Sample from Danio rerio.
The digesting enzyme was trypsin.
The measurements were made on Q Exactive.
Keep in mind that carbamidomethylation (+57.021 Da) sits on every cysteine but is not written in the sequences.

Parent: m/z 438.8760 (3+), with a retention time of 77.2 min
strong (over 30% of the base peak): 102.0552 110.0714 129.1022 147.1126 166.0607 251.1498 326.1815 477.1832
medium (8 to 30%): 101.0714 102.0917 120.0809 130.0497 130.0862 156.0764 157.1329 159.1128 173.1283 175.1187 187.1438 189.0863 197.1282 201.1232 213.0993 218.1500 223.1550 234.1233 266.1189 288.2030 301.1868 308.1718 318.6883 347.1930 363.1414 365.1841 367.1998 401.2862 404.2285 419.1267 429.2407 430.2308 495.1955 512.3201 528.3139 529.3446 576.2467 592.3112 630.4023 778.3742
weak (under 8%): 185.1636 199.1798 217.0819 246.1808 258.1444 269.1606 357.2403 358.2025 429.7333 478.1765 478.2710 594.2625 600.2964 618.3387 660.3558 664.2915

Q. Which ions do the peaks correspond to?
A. 147.11 (y1 +K) | 218.15 (y2 +A) | 365.18 (y3 +M(ox)) | 478.27 (y4 +I) | 592.31 (y5 +N) | 495.20 (b4) | 594.26 (b5 +V) | 129.10 (y1-18) | 130.09 (y1-17) | 201.12 (y2-17) | 301.19 (y3-64) | 528.31 (y5-64) | 363.14 (b3-18) | 477.18 (b4-18) | 576.25 (b5-18) | 102.06 (a1) | 110.07 (imm(H))

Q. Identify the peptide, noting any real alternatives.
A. {"ENHNVENIM(ox)AK": "secure"}

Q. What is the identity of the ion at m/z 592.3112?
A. m/z 592.3112 is identified as y5, representing the last 5 residues (NIMAK), charge 1+.